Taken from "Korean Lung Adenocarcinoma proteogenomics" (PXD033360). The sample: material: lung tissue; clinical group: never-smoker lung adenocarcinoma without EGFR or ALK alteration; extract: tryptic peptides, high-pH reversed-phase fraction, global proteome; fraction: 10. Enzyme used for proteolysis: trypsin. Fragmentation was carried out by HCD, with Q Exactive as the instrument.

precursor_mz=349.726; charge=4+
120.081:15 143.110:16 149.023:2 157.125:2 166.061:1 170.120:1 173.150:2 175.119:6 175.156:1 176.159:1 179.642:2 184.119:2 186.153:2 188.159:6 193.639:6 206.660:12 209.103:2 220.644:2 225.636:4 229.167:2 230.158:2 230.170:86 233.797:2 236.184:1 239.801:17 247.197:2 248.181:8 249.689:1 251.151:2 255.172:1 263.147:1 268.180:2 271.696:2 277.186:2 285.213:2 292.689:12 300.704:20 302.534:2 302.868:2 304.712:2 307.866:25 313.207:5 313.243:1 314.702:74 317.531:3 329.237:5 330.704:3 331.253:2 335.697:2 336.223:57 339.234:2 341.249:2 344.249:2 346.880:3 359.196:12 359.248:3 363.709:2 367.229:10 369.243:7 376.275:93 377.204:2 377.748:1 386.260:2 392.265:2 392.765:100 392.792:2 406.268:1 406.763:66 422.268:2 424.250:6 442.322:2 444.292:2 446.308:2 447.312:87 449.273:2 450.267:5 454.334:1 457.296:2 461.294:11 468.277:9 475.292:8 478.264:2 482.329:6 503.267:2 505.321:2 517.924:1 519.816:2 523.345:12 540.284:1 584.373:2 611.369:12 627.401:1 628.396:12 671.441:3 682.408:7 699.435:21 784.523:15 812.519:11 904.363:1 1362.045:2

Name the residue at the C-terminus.
That is lysine (K).

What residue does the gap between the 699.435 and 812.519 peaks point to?
The difference is 113.084, which corresponds to leucine or isoleucine (L/I), residue mass 113.084.

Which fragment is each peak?
376.275,y1
447.312,y2
584.373,y3
292.689,y3++
449.273,y6++
193.639,b1++
628.396,b3
314.702,b3++
699.435,b4
812.519,b5
406.763,b5++
475.292,b6++
359.248,y1-NH3
482.329,b2-NH3
611.369,b3-NH3
682.408,b4-NH3
671.441,a4
784.523,a5
209.103,int. HA
251.151,int. LH
230.170,tag ion

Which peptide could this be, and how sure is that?
(+229.16)-RIEALHAK(+229.16)
Conf.: confident

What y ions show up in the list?
y1, y2, y3 and y6.

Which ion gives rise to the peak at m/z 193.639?
m/z: 193.639 | Ion: b1++ | Description: the first residue (R), charge 2+